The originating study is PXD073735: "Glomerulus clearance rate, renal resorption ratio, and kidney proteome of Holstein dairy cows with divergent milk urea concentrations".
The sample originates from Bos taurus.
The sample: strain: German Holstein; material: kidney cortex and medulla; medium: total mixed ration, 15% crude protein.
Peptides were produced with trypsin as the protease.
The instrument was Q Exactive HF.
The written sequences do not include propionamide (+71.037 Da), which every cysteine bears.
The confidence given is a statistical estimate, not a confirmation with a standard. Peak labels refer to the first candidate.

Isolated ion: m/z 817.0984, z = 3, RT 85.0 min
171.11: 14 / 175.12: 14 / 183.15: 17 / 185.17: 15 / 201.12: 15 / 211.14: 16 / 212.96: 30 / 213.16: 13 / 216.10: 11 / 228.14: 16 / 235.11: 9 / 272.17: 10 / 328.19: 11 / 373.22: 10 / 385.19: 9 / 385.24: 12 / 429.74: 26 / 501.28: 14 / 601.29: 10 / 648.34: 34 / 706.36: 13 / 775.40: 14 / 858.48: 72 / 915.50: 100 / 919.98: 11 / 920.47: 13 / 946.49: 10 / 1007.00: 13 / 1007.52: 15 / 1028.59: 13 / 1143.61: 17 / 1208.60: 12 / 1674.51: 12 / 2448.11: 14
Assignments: 175.12 (y1), 272.17 (y2), 373.22 (y3), 501.28 (y4), 648.34 (y5), 858.48 (y7), 429.74 (y7²⁺), 915.50 (y8), 1028.59 (y9), 1143.61 (y10), 213.16 (b2), 385.24 (b4), 775.40 (b8), 185.17 (a2), 171.11 (int LG), 183.15 (int PL-CO), 211.14 (int PL), 328.19 (int VDI)
Peptide call: VIATGFADLGFDVDIGPLFQTPR
Confidence in the match: confident
Not ruled out: none found
Modified residues: none; Elemental formula: C114H173N27O33; Precursor error: +1.8 ppm; Protein: Methylmalonyl-CoA mutase, mitochondrial (MMUT, Q9GK13); Protein positions: 633-655; Order taken from the database: V1-I2, A3-T4, G5-D8, L9-V13, P17-L18